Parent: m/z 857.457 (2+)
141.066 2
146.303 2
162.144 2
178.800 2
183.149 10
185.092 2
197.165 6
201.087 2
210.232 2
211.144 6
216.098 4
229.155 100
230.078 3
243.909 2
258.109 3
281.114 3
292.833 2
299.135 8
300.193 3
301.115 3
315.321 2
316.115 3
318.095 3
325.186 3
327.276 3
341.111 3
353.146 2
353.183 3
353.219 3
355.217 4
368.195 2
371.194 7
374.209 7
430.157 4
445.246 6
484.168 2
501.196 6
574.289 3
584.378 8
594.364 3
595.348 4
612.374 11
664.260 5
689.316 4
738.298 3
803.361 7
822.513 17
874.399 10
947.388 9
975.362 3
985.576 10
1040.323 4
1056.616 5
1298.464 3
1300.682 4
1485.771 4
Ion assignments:
ion	m/z
internal-AE	201.09
y2-H2O	211.14
y2	229.16
internal-DN	230.08
internal-EQ	258.11
y3	300.19
internal-DNA	301.12
internal-AED	316.12
internal-IEQ-H2O	353.18
b3-H2O	353.22
internal-IEQ	371.19
internal-PIY	374.21
internal-AEDN	430.16
internal-PIYA	445.25
internal-PIYAE	574.29
a5	584.38
b5-H2O	594.36
b5-NH3	595.35
b5	612.37
internal-PIYAED	689.32
b7	822.51
y8-H2O	874.40
b8	985.58
b9	1056.62
b11	1300.68
b13	1485.77
Candidates: {"KIEQLPIYAEDNAPL": 0.99}
Modified residues: none
Explained intensity: 68%
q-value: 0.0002
Protein's organism: Caenorhabditis elegans

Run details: Sample from Caenorhabditis elegans. Sample conditions: strain: syp-4::ha(ie29); gfp::cosa-1(meIs8); genotype: HA-tagged SYP-4, GFP-tagged COSA-1; material: meiotic nuclei from germline; time: young adult (48 hours after L1); medium: peptone-enriched nematode growth medium with E. coli OP50; treatment: bait: anti-HA antibody (SYP-4::HA); extract: anti-HA immunoprecipitation, in-gel digestion. Cleavage enzyme: chymotrypsin.